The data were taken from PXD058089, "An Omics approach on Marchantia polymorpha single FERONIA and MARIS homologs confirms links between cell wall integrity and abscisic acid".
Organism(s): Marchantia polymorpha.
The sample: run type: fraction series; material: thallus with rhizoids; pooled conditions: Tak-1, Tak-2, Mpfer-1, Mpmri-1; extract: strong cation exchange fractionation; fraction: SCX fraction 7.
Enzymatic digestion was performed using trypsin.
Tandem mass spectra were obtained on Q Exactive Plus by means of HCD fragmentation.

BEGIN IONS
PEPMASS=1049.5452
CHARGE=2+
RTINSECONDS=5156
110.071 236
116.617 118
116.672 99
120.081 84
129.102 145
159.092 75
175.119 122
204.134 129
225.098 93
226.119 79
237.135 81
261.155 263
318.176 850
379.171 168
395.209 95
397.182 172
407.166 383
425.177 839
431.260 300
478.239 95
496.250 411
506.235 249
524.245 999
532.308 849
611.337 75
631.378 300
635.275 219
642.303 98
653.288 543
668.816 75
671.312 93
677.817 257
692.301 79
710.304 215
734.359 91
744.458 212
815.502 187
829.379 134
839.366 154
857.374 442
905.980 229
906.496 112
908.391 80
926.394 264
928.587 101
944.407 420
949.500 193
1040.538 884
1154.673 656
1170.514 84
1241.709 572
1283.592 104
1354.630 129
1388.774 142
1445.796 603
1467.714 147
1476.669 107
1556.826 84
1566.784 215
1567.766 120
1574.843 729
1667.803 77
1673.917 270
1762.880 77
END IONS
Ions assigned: 204.134 y(2) | 261.155 y(3) | 318.176 y(4) | 431.260 y(5) | 532.308 y(6) | 631.378 y(7) | 744.458 y(8) | 815.502 y(9) | 928.587 y(10) | 1154.673 y(12) | 1241.709 y(13) | 1388.774 y(14) | 1445.796 y(15) | 1574.843 y(16) | 1673.917 y(17) | 905.980 y(18) 2+ | 949.500 y(19) 2+ | 425.177 b(4) | 524.245 b(5) | 653.288 b(6) | 710.304 b(7) | 857.374 b(8) | 944.407 b(9) | 1170.514 b(11) | 1283.592 b(12) | 642.303 b(12) 2+ | 1354.630 b(13) | 677.817 b(13) 2+ | 1467.714 b(14) | 734.359 b(14) 2+ | 1566.784 b(15) | 1667.803 b(16) | 129.102 y(1)-H2O | 1556.826 y(16)-H2O | 407.166 b(4)-H2O | 506.235 b(5)-H2O | 635.275 b(6)-H2O | 692.301 b(7)-H2O | 839.366 b(8)-H2O | 926.394 b(9)-H2O | 668.816 b(13)-H2O 2+ | 1762.880 b(17)-H2O | 397.182 a(4) | 496.250 a(5) | 829.379 a(8) | 1040.538 precursor-H2O 2+ | 225.098 internal-SH | 237.135 internal-HV | 110.071 imm(H) | 120.081 imm(F)
Leading candidate: EASHVEGFSPELALVTIGGGK (very high)
Elemental formula: C93H148N24O31; Error: +0.8 ppm; Share of listed intensity explained: 91%; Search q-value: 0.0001; Organism: Marchantia polymorpha; Observed mass: 2097.076 Da; Residues the ladder does not order: E1-A2, P10-E11, G20-K21